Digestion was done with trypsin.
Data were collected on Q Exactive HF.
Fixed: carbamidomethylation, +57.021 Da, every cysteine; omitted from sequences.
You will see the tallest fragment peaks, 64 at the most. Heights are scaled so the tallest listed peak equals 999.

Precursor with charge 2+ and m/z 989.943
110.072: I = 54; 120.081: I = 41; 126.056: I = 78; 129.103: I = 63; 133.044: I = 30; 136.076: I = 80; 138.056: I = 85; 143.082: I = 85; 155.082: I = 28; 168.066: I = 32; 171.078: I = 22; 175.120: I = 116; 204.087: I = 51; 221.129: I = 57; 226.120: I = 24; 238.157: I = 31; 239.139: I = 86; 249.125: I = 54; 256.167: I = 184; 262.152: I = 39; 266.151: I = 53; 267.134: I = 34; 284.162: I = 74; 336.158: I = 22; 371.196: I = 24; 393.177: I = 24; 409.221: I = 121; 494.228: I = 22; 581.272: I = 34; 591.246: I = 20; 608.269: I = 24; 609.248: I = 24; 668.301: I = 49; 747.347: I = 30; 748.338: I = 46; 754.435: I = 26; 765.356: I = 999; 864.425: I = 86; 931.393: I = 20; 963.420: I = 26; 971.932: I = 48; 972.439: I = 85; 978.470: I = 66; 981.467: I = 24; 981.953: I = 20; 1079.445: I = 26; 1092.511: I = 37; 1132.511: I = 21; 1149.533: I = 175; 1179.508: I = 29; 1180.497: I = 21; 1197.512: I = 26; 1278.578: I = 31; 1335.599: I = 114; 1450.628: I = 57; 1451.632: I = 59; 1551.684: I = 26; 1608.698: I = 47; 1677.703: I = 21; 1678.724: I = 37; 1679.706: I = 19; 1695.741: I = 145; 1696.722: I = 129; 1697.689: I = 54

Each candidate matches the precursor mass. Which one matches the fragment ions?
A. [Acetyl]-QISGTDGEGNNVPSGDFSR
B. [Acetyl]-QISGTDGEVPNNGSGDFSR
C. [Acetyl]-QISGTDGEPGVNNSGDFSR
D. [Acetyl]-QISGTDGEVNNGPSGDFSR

A

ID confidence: 85%
Ion assignments: y1 at 175.120 | y2 at 262.152 | y3 at 409.221 | y5 at 581.272 | y6 at 668.301 | y7 at 765.356 | y8 at 864.425 | y9 at 978.470 | y10 at 1092.511 | y11 at 1149.533 | y12 at 1278.578 | y13 at 1335.599 | y14 at 1450.628 | y15 at 1551.684 | y16 at 1608.698 | y17 at 1695.741 | b1 at 171.078 | b2 at 284.162 | b3 at 371.196 | y7-H2O at 747.347 | y11-NH3 at 1132.511 | y17-H2O at 1677.703 | b2-H2O at 266.151 | b2-NH3 at 267.134 | b12-NH3 at 1197.512 | a1 at 143.082 | a2 at 256.167 | internal-PSGDFS at 591.246 | imm. F at 120.081 | y14+i at 1451.632